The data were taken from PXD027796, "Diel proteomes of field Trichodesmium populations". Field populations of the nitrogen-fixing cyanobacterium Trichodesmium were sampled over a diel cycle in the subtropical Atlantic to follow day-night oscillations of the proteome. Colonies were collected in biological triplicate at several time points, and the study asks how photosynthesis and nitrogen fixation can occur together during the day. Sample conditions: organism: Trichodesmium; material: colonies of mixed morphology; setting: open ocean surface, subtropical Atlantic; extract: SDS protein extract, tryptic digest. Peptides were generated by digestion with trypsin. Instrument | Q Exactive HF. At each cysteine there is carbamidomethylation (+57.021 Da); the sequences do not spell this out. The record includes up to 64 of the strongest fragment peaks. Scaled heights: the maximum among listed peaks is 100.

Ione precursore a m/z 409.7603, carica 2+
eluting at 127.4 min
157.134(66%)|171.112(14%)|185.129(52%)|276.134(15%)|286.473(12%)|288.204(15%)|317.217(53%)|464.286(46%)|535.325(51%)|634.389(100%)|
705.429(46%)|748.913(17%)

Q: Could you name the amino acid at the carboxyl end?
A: Lysine, i.e. K.

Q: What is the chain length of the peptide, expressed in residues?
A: The peptide has 8 residues.

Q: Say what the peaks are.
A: 634.39 -> y_6, 157.13 -> a_2, 317.22 -> y_3, 185.13 -> b_2, 535.33 -> y_5, 705.43 -> y_7, 464.29 -> y_4, 276.13 -> int AFG, 171.11 -> int AV

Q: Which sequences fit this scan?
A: LAVAFGLK
Certainty: 0.99

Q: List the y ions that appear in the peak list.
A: y3, y4, y5, y6 and y7.

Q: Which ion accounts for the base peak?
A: The ion observed at m/z 634.389 is y_6. It represents the last 6 residues (VAFGLK), charge 1+.

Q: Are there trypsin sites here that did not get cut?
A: None were missed.

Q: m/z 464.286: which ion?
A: For m/z 464.286, the assignment is y_4: the last 4 residues (FGLK), charge 1+.